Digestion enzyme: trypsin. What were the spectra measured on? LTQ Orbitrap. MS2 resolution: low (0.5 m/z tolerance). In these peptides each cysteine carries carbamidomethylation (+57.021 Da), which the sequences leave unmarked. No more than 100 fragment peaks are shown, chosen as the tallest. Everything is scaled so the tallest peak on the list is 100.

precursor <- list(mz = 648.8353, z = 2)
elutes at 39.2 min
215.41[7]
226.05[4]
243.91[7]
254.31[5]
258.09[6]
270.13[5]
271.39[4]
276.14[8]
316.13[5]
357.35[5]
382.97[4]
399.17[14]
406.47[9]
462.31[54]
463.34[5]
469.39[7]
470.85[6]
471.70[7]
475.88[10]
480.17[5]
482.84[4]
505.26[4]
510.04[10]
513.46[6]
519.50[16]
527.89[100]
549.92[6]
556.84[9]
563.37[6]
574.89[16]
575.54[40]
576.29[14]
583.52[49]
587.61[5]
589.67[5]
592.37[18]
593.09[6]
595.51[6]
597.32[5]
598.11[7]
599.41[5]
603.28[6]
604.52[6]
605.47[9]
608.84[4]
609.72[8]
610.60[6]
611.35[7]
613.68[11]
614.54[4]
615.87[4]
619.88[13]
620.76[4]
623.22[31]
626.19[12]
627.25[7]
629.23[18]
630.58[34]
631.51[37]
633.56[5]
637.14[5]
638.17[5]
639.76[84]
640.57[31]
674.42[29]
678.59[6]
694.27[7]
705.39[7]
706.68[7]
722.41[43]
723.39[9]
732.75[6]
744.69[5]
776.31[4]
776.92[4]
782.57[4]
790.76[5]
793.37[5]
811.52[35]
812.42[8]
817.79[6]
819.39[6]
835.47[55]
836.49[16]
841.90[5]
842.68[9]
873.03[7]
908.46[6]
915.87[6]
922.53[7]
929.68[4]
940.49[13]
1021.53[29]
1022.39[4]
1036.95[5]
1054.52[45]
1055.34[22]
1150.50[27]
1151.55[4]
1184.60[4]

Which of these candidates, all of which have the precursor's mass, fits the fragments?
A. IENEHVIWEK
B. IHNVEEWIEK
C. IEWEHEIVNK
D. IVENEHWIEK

Answer: A
Matches among the b and y ions: 17 for A, 8 for B, 7 for C and 8 for D.

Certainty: 99%
Matched peaks:
- 276.14: y2
- 462.31: y3
- 575.54: y4
- 674.42: y5
- 811.52: y6
- 406.47: y6++
- 940.49: y7
- 1054.52: y8
- 527.89: y8++
- 592.37: y9++
- 357.35: b3
- 623.22: b5
- 722.41: b6
- 835.47: b7
- 1021.53: b8
- 1150.50: b9
- 793.37: y6-H2O
- 922.53: y7-H2O
- 705.39: b6-NH3
- 639.76: parent-H2O++
- 463.34: y3 13C
- 723.39: b6 13C
- 812.42: y6 13C
- 836.49: b7 13C
- 1022.39: b8 13C
- 1055.34: y8 13C
- 1151.55: b9 13C